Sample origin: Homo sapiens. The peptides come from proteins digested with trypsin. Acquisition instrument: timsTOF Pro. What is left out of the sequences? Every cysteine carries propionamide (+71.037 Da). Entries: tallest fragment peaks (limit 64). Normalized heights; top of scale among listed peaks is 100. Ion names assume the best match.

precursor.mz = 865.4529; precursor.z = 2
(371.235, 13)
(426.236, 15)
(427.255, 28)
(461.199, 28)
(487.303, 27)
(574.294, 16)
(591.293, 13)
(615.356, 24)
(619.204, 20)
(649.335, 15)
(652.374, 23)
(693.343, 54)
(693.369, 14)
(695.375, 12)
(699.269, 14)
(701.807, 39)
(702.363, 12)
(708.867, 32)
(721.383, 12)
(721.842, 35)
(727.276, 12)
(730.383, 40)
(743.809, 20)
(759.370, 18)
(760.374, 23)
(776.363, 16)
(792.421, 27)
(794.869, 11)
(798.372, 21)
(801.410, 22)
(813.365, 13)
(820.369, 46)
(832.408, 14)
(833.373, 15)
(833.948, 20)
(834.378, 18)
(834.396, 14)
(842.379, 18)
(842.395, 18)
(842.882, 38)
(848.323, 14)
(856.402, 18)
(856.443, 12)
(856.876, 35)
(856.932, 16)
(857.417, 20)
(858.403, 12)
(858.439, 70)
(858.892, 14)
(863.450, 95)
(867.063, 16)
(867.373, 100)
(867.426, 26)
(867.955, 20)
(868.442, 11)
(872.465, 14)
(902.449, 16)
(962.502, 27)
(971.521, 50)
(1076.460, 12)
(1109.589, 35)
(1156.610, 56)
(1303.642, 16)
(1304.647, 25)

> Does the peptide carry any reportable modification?
Yes, oxidation on M5.

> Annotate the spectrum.
487.303 y4, 615.356 y5 +Q, 730.383 y6 +D, 858.439 y7 +Q, 971.521 y8 +L, 1156.610 y10 +GQ, 1303.642 y11 +M(ox), 708.867 y12++ +L, 427.255 b4, 574.294 b5 +M(ox), 759.370 b7 +GQ, 872.465 b8 +L, 695.375 b7-CH4SO, 856.443 prec-H2O++, 856.932 prec-NH3++, 1304.647 y11 iso1

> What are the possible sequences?
ALELM(ox)GQLQDQQALR (almost certain)

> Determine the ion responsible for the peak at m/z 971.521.
The peak at m/z 971.521 is assigned to y8, which represents the last 8 residues (LQDQQALR), charge 1+.